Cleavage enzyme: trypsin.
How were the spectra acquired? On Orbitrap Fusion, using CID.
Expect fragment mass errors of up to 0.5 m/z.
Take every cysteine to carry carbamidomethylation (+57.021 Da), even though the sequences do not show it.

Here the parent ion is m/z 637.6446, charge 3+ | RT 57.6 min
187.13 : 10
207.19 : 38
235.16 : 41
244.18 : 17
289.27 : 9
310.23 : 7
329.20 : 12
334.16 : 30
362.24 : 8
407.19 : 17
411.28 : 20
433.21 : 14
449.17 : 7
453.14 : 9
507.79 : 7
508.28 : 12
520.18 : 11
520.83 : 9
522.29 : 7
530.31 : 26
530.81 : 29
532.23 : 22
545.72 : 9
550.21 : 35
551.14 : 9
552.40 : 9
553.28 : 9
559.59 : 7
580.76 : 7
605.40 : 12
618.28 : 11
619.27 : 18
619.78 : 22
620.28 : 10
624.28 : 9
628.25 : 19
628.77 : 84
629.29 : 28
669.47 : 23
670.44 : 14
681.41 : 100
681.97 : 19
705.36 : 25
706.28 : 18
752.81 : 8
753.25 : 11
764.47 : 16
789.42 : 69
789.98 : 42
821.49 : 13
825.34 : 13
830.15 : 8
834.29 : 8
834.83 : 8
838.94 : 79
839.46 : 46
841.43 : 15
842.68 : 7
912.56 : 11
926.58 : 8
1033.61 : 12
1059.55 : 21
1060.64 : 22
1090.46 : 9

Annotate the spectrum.
  244.18 y2
  407.19 y3
  508.28 y4
  764.47 y7
  821.49 y8
  411.28 y8^2
  520.18 y10^2
  681.41 y13^2
  789.42 y15^2
  838.94 y16^2
  912.56 y17^2
  235.16 b2
  334.16 b3
  550.21 b5
  1090.46 b10
  545.72 b10^2
  753.25 b15^2
  834.29 b16^2
  618.28 y5-H2O
  532.23 b5-H2O
  207.19 a2
  522.29 a5
  619.27 y5-NH3 or a6
  629.29 b6-H2O or b13-H2O^2
  551.14 b5 M+1

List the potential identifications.
#1 SFVSEPKPSMGGAQTYPK - 0.99

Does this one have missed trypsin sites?
No missed cleavages.

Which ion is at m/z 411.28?
m/z 411.28 is labelled y8^2, which refers to the last 8 residues (GGAQTYPK), charge 2+.

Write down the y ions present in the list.
y2, y3, y4, y7, y8, y10, y13, y15, y16 and y17.